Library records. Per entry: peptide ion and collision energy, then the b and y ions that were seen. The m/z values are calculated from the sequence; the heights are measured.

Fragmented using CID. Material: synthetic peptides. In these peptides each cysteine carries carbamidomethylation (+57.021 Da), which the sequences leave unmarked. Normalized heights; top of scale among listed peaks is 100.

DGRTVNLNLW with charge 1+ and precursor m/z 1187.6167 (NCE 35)
- 1072.5898 100 [y9]
- 983.5269 7 [b9]
- 870.4428 6 [b8]
- 1015.5684 3 [y8]
- 643.3158 2 [b6]
- 756.3999 2 [b7]
- 529.2729 1 [b5]
- 430.2045 1 [b4]
- 659.3511 1 [y5]
- 545.3082 1 [y4]
- 859.4672 1 [y7]
- 432.2242 1 [y3]
- 758.4196 1 [y6]
- 329.1568 1 [b3]

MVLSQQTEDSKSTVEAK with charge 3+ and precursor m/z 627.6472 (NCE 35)
- 825.9127 100 [y15^2]
- 769.3707 18 [y14^2]
- 875.4469 9 [y16^2]
- 231.1162 6 [b2]
- 725.8546 5 [y13^2]
- 661.8253 3 [y12^2]
- 344.2002 2 [b3]
- 597.7961 2 [y11^2]
- 425.2375 2 [y8^2]
- 832.3958 2 [b15^2]
- 547.2722 2 [y10^2]
- 547.3086 2 [y5]
- 218.1499 1 [y2]
- 767.8745 1 [b14^2]
- 788.3971 1 [b7]
- 482.7509 1 [y9^2]
- 849.4677 1 [y8]
- 1032.4667 1 [b9]
- 559.2908 1 [b5]
- 431.2323 1 [b4]
- 634.3406 1 [y6]
- 867.9144 1 [b16^2]
- 687.3494 1 [b6]
- 347.1925 1 [y3]
- 446.2609 1 [y4]
- 667.8165 1 [b12^2]
- 274.1579 1 [y5^2]
- 762.4356 1 [y7]
- 917.4397 1 [b8]
- 964.4946 1 [y9]
- 1194.5848 1 [y11]
- 1119.4987 1 [b10]
- 1093.5371 1 [y10]
- 1322.6434 1 [y12]
- 1435.6733 1 [b13]
- 1247.5936 1 [b11]

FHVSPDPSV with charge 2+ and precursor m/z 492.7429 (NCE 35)
- 434.2034 100 [b8^2]
- 683.3148 94 [b6]
- 302.1711 75 [y3]
- 867.3995 39 [b8]
- 384.2030 25 [b3]
- 471.2350 23 [b4]
- 514.2507 23 [y5]
- 601.2828 21 [y6]
- 390.6874 18 [b7^2]
- 780.3675 11 [b7]
- 205.1183 8 [y2]
- 285.1346 7 [b2]
- 700.3512 6 [y7]
- 417.1980 4 [y4]
- 419.2087 2 [y8^2]
- 342.1610 1 [b6^2]
- 568.2878 1 [b5]

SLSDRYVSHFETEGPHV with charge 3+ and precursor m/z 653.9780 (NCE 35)
- 804.8681 100 [b14^2]
- 915.4207 83 [y8]
- 523.2567 68 [b9^2]
- 768.3522 66 [y7]
- 880.4053 65 [y15^2]
- 776.3574 59 [b13^2]
- 853.3945 56 [b15^2]
- 908.4472 50 [b8]
- 639.3097 45 [y6]
- 596.7909 45 [b10^2]
- 821.4152 43 [b7]
- 409.2194 28 [y4]
- 1045.5061 21 [b9]
- 921.9239 18 [b16^2]
- 779.3759 17 [y13^2]
- 570.2595 17 [y10^2]
- 661.3122 17 [b11^2]
- 526.7434 16 [y9^2]
- 711.8361 13 [b12^2]
- 255.1452 13 [y2]
- 559.2834 9 [b5]
- 538.2620 9 [y5]
- 722.3468 8 [b6]
- 352.1979 6 [y3]
- 619.7936 5 [y11^2]
- 701.3253 5 [y12^2]
- 454.7273 5 [b8^2]
- 1139.5116 4 [y10]
- 403.1823 4 [b4]
- 458.2140 3 [y8^2]
- 1052.4796 3 [y9]
- 836.8893 3 [y14^2]
- 1192.5746 3 [b10]
- 201.1234 2 [b2]
- 411.2112 2 [b7^2]
- 288.1554 1 [b3]
- 1321.6172 1 [b11]
- 280.1454 1 [b5^2]
- 269.6346 1 [y5^2]
- 205.1133 1 [y4^2]
- 320.1585 1 [y6^2]
- 1608.7289 1 [b14]
- 1401.6433 1 [y12]
- 1238.5801 1 [y11]
- 1422.6648 1 [b12]
- 1551.7074 1 [b13]